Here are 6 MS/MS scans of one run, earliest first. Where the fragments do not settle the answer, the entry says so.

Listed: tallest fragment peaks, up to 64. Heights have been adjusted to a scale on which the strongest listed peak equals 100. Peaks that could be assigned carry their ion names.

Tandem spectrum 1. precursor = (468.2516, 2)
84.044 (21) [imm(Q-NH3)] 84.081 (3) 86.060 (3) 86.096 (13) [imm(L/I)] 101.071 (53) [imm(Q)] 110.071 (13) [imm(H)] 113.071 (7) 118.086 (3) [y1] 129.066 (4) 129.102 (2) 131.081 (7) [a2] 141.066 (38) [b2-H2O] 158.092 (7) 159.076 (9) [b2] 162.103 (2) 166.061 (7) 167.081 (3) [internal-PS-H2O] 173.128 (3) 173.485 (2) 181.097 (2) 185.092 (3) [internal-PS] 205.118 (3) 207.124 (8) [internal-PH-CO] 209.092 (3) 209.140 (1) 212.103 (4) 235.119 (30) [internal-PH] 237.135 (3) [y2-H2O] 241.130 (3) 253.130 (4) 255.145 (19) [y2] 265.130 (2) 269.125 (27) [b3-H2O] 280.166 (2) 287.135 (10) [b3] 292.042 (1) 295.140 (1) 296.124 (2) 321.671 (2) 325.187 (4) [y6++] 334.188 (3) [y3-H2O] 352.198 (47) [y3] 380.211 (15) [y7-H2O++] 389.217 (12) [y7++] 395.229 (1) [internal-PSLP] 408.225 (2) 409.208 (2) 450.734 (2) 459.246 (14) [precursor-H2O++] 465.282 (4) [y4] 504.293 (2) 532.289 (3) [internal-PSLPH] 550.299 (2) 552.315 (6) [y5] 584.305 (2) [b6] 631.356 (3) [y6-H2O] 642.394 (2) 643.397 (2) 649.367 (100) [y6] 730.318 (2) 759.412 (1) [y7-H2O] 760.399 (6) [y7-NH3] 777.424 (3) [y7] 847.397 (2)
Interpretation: GTQPSLPHV
Match confidence: 99%
Molecular formula: C41H66N12O13 | Cleavages seen: 7 of 8

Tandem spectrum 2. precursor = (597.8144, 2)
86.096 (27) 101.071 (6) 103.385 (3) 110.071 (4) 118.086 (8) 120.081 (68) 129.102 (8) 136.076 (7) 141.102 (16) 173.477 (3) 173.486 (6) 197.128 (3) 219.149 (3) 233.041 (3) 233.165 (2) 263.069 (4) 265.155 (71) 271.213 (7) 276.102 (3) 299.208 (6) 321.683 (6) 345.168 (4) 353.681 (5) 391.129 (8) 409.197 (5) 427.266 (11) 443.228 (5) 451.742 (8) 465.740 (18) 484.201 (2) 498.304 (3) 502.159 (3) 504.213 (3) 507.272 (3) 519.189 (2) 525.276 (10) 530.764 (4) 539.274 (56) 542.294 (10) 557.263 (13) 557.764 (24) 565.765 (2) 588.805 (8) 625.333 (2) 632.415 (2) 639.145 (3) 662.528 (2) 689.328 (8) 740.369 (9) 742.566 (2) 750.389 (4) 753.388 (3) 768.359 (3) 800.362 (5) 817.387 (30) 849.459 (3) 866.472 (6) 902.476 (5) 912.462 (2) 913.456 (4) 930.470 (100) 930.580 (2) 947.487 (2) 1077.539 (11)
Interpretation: unassigned

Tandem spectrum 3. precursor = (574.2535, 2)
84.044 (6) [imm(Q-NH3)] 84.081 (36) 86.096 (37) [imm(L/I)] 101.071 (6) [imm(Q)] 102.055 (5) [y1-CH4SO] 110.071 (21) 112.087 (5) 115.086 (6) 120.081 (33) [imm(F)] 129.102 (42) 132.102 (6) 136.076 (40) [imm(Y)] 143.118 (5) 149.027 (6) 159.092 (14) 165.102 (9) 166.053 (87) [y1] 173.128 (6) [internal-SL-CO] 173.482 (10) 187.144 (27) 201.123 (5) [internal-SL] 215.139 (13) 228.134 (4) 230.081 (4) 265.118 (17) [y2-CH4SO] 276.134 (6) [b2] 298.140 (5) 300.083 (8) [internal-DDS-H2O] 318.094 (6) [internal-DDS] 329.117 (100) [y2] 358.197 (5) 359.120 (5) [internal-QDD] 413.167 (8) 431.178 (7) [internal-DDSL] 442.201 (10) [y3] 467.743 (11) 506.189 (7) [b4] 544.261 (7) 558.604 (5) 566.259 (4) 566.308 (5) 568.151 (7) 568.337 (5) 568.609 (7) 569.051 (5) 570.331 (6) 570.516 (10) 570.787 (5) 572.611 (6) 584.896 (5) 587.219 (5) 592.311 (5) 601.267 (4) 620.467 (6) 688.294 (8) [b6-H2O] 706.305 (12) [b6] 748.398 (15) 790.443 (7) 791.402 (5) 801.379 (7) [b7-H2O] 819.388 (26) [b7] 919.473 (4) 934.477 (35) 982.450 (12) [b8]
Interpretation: FQDDSLIYM(ox)
Match confidence: 95%
Molecular formula: C51H74N10O18S | Cleavages seen: 5 of 8

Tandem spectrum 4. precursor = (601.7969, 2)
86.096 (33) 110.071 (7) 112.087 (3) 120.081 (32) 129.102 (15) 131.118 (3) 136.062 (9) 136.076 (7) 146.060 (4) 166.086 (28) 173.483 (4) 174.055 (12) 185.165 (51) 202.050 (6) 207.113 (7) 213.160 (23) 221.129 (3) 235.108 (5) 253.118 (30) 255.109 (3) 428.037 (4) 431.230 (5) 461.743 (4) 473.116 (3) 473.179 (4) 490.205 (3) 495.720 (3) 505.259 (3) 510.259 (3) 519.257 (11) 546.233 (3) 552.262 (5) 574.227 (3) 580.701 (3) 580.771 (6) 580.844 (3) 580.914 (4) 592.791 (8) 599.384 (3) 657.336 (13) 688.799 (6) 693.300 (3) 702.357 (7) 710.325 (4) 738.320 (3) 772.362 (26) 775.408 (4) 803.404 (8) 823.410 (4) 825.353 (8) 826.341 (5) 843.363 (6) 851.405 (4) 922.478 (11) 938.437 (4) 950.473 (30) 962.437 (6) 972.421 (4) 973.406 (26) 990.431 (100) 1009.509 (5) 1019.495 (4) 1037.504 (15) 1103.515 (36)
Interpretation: none found

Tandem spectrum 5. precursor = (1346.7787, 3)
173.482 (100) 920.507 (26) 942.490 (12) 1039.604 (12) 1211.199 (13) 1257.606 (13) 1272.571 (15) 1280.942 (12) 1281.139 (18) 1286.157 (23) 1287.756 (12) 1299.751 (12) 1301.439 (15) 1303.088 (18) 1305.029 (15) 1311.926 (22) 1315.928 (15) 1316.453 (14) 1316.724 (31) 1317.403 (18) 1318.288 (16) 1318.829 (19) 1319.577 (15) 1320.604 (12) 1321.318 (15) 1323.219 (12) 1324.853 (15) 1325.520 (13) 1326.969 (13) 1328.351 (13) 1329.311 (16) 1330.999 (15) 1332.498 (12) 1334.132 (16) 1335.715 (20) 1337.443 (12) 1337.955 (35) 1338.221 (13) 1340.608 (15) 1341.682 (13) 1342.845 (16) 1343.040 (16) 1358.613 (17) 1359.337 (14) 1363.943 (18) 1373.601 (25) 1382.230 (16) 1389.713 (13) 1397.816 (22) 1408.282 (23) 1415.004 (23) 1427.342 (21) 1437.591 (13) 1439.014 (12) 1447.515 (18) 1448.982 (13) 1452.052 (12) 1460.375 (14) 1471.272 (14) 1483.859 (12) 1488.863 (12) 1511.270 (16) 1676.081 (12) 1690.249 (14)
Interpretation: not identified

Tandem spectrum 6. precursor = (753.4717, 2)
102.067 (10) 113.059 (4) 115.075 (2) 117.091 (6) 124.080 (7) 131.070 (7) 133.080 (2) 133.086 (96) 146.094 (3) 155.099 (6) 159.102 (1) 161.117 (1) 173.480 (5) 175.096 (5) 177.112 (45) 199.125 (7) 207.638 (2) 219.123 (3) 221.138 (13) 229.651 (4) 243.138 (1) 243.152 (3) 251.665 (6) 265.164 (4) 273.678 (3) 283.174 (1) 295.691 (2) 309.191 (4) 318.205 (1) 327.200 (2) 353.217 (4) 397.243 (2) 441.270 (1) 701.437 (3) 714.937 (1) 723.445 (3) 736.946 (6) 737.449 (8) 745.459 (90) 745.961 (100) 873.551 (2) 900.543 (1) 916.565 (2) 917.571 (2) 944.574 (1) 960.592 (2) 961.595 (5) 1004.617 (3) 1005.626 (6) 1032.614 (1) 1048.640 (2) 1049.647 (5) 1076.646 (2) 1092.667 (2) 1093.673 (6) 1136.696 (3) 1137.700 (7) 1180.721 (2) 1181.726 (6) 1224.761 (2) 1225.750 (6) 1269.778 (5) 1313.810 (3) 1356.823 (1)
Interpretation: none found

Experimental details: Taxonomy: Homo sapiens. Sample details: run type: fraction series; strain: SK-N-MC expressing HLA-A*02:01; material: cells; health: Ewing sarcoma; treatment: interferon gamma; dose: 100 IU/mL; time: 24 h; extract: HLA class I peptides (bb7.2 immunoprecipitation); fraction: 6. Protease digestion: not performed. Setup: Orbitrap Fusion, HCD.